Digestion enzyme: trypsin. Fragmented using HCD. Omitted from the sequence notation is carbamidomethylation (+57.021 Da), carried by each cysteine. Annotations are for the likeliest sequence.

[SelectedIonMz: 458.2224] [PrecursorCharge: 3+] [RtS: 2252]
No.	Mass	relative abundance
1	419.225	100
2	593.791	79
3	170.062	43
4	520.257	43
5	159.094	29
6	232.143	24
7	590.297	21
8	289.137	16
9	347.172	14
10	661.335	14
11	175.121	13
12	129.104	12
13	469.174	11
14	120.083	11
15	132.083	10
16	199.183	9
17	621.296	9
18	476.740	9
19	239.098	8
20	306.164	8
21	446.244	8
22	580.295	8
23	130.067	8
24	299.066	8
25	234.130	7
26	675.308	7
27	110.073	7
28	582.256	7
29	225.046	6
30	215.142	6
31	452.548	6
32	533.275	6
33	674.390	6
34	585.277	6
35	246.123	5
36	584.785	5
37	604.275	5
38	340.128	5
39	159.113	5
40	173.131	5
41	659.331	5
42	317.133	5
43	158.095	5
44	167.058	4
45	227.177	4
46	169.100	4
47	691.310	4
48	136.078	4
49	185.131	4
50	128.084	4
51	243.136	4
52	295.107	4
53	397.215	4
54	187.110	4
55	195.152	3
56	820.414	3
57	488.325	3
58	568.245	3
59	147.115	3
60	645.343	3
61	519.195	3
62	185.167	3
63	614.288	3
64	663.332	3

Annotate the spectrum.
419.225 y6^2 | 593.791 y9^2 | 520.257 y8^2 | 159.094 immonium W | 347.172 y8^3 | 175.121 y1 | 120.083 immonium F | 476.740 y7^2 | 306.164 a2 | 580.295 y4 | 452.548 parent-NH3^3 | 585.277 y9-NH3^2 | 584.785 y9-H2O^2 | 158.095 y1-NH3 | 136.078 immonium Y | 820.414 y6-NH3

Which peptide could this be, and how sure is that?
WFSDTRYNQR (99%)